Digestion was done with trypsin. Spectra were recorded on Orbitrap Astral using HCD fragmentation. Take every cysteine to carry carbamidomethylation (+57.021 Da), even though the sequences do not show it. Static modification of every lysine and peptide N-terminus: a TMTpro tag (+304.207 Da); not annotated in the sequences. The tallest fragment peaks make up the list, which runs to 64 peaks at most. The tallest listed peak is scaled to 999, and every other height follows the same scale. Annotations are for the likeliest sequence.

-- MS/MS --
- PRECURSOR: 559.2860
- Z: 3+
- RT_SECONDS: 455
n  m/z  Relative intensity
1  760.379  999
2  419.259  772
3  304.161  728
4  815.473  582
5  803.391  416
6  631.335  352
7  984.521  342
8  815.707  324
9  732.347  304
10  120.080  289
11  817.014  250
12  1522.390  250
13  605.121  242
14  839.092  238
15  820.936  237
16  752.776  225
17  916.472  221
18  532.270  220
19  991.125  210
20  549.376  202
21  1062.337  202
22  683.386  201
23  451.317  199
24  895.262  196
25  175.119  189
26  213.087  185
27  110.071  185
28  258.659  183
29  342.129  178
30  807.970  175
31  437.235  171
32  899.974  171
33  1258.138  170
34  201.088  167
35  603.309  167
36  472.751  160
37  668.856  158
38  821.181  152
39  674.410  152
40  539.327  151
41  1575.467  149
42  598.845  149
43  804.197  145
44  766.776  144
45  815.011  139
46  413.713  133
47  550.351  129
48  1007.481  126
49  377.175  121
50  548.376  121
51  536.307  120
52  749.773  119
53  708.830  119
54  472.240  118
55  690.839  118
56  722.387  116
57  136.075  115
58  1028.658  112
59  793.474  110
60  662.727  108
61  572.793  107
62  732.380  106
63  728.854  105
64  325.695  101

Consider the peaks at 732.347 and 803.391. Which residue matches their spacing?
The observed gap, 71.044, agrees with the residue mass of alanine (A), 71.037.

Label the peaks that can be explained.
m/z 175.119: y1
m/z 304.161: y2
m/z 342.129: internal PDE
m/z 419.259: b1
m/z 532.270: y4
m/z 603.309: y5
m/z 631.335: b3
m/z 732.347: y6
m/z 732.380: a4
m/z 760.379: b4
m/z 803.391: y7
m/z 916.472: y8

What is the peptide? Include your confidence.
NPDELAEALDER - firm, 99%

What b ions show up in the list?
b1, b3 and b4.

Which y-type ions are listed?
y1, y2, y4, y5, y6, y7 and y8.

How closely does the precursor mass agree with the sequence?
By calculation the m/z is 559.2868, which means an error of -1.4 ppm.